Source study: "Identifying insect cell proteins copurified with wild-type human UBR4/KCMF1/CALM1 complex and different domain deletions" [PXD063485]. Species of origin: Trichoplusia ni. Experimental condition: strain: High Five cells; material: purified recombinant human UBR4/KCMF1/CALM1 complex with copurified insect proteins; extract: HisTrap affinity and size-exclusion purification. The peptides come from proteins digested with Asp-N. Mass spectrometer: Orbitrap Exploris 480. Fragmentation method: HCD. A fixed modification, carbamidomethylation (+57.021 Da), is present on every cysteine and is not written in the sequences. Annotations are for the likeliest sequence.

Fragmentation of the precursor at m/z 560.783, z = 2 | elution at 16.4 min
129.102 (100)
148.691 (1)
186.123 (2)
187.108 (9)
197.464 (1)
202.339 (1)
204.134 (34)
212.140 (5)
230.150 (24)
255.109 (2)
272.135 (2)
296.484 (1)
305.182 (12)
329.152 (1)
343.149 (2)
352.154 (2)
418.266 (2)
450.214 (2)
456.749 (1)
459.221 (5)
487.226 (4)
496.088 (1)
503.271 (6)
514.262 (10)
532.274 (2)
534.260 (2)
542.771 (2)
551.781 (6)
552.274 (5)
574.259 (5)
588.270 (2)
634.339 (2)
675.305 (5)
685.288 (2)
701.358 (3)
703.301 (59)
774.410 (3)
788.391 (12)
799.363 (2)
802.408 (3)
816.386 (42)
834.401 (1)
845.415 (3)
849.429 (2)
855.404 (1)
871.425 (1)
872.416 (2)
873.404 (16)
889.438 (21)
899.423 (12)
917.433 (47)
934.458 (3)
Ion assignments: 204.13 = y2+, 305.18 = y3+, 418.27 = y4+, 634.34 = y6+, 849.43 = y8+, 503.27 = y9++, 272.14 = b2+, 487.23 = b4+, 574.26 = b5+, 703.30 = b6+, 352.15 = b6++, 816.39 = b7+, 917.43 = b8+, 459.22 = b8++, 186.12 = y2-H2O+, 187.11 = y2-NH3+, 255.11 = b2-NH3+, 685.29 = b6-H2O+, 343.15 = b6-H2O++, 799.36 = b7-NH3+, 899.42 = b8-H2O+, 450.21 = b8-H2O++, 514.26 = b9-H2O++, 675.31 = a6+, 788.39 = a7+, 889.44 = a8+, 551.78 = p-H2O++, 552.27 = p-NH3++, 212.14 = internal TK-H2O, 230.15 = internal TK
Top candidate: DRSQSELTKG, 99%
Mods: none
Molecular formula: C44H77N15O19
Explained intensity: 69%
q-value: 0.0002
Protein: Protein purity of essence (LOC113494523, A0A7E5VK81)
Position in protein: 3860-3869
Protein's organism: Trichoplusia ni
Observed mass: 1119.551 Da